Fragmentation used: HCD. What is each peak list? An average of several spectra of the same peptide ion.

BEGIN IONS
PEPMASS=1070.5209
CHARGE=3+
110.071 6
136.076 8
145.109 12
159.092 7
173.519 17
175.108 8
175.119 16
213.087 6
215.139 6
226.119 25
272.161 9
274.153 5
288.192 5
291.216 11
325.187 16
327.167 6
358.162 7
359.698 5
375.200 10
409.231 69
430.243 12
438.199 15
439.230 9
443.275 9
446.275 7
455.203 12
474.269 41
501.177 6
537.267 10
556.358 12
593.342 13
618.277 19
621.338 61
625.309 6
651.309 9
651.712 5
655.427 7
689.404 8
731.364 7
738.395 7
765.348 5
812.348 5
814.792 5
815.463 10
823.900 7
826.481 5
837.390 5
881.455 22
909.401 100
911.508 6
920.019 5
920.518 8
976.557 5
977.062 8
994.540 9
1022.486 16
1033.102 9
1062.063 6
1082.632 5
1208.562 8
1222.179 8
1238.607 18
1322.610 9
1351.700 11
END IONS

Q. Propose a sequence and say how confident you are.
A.
* [+144.1021]-ETVFPYLEDIPDPQVNWIPC[+57.0215]QDPHR (prob. 99%)

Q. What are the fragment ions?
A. 110.071 immonium H, 136.076 immonium Y, 145.109 tag ion, 159.092 immonium W, 175.119 y1, 213.087 internal-PD, 226.119 internal-PQ, 274.153 b1, 325.187 internal-PQV, 358.162 internal-LED, 375.200 b2, 409.231 y3, 438.199 internal-PDPQ, 439.230 internal-PQVN, 446.275 a3, 455.203 y7^2, 474.269 b3, 501.177 internal-PC[+57.0215]QD, 537.267 internal-PDPQV, 593.342 a4, 618.277 internal-PYLED, 621.338 b4, 625.309 internal-PQVNW, 651.309 internal-PDPQVN, 731.364 internal-PYLEDI, 738.395 internal-PQVNWI, 812.348 y6, 823.900 y13^2, 881.455 b6, 909.401 y7, 994.540 b7, 1022.486 y8, 1208.562 y9, 1238.607 b9, 1322.610 y10, 1351.700 b10

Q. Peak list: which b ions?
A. b1, b2, b3, b4, b6, b7, b9 and b10.

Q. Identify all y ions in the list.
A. y1, y3, y6, y7, y8, y9, y10 and y13.